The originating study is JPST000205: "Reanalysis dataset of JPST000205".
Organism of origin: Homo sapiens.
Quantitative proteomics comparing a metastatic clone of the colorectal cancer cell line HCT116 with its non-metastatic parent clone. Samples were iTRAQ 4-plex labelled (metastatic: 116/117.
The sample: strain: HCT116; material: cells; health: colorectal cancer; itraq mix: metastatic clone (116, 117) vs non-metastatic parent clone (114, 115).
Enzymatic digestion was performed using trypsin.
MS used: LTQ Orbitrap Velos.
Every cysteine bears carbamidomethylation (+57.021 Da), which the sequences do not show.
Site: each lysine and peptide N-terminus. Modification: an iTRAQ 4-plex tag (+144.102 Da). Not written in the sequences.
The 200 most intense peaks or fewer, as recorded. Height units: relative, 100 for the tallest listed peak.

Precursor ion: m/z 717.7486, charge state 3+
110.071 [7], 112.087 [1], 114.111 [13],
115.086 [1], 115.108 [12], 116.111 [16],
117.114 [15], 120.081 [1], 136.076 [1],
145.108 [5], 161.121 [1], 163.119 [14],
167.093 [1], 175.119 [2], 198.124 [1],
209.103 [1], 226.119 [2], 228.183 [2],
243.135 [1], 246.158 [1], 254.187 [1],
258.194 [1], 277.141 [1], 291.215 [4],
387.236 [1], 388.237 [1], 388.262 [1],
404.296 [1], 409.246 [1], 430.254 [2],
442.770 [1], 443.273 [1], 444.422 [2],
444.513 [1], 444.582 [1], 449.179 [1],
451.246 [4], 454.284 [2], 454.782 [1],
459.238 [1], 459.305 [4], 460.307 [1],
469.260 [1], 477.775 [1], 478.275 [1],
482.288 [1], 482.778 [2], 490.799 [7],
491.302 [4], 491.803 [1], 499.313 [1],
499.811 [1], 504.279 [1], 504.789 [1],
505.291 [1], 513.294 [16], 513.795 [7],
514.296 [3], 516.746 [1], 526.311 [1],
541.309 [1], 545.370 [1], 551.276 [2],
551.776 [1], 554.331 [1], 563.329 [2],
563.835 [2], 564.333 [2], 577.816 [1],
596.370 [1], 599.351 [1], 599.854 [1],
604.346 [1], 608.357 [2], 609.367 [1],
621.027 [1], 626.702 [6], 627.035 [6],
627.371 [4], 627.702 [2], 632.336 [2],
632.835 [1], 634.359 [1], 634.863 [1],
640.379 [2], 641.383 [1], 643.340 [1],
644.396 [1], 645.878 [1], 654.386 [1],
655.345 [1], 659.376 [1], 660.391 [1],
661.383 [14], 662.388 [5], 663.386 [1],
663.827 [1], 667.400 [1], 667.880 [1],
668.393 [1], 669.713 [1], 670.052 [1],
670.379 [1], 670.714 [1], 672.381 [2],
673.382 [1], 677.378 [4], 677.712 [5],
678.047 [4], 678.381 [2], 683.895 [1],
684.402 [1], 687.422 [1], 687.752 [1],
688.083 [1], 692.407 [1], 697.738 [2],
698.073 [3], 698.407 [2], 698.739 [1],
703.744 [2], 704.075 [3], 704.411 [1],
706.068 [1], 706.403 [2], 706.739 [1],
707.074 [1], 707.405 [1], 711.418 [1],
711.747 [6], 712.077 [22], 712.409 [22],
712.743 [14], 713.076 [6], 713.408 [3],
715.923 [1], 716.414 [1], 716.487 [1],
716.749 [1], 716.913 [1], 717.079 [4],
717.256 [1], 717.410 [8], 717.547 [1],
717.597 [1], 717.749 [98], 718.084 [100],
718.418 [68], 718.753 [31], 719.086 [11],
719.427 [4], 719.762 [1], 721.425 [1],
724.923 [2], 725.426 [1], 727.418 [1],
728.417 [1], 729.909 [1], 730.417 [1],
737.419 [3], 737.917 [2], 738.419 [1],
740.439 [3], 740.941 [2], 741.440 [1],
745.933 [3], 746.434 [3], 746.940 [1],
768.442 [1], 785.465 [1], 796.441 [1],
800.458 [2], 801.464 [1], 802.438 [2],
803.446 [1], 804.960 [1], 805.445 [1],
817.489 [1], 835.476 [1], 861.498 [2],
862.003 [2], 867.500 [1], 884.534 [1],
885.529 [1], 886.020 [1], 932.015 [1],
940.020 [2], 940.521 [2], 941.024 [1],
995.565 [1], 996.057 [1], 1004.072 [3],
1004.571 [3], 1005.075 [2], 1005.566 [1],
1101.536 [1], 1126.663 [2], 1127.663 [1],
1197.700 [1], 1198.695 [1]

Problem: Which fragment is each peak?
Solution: p³⁺+i 718.084; p³⁺ 717.749; p³⁺+2i 718.418; p³⁺+3i 718.753; p-NH3³⁺ 712.077; p-NH3³⁺+i 712.409; y7²⁺ 513.294; tag reporter 116.111; tag reporter 117.114; p-NH3³⁺+2i 712.743; y4 661.383; tag reporter 114.111; tag reporter 115.108; b7-NH3²⁺ 490.799; y7²⁺+i 513.795; H immonium 110.071; y14³⁺ 626.702; y14³⁺+i 627.035; p-NH3³⁺+3i 713.076; p-H2O³⁺ 711.747; y4+i 662.388; whole tag 145.108; y2 451.246; y1 291.215; b7-NH3²⁺+i 491.302; y14³⁺+2i 627.371; b11²⁺ 745.933; b11²⁺+i 746.434; b11-NH3²⁺ 737.419; y11²⁺ 740.439; y7²⁺+2i 514.296; b4 672.381; b8 1126.663; b2 430.254; y5-NH3 800.458; y13²⁺ 861.498; b11-NH3²⁺+i 737.917; y13²⁺+i 862.003; y14³⁺+3i 627.702; y11²⁺+i 740.941; y4+2i 663.386; b11-NH3²⁺+2i 738.419; y9²⁺ 634.359; b6²⁺ 442.770; b6 884.534; y6²⁺ 477.775; b11²⁺+2i 746.940; b8+i 1127.663; y12²⁺ 804.960; b9²⁺ 599.351; y11²⁺+2i 741.440; b4+i 673.382; b7-NH3²⁺+2i 491.803; b5-NH3 768.442; b9 1197.700; b6+i 885.529; b9²⁺+i 599.854; y5²⁺ 409.246; int. LE 243.135; y9²⁺+i 634.863; b7²⁺ 499.313; b10²⁺+i 668.393; y5-NH3+i 801.464; b6-NH3 867.500; b10²⁺ 667.880; y10²⁺ 683.895; y10²⁺+i 684.402; y6-NH3²⁺ 469.260; y6²⁺+i 478.275; b10-NH3²⁺ 659.376; b5 785.465; y5 817.489; b6²⁺+i 443.273; y8²⁺ 577.816; R-NH3 immonium 112.087; a1 246.158; b7²⁺+i 499.811; b3-NH3 526.311; y12-NH3²⁺ 796.441; b9+i 1198.695; int. AH 209.103

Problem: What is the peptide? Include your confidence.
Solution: ERLELVLEAHRPICK
Match probability: 99%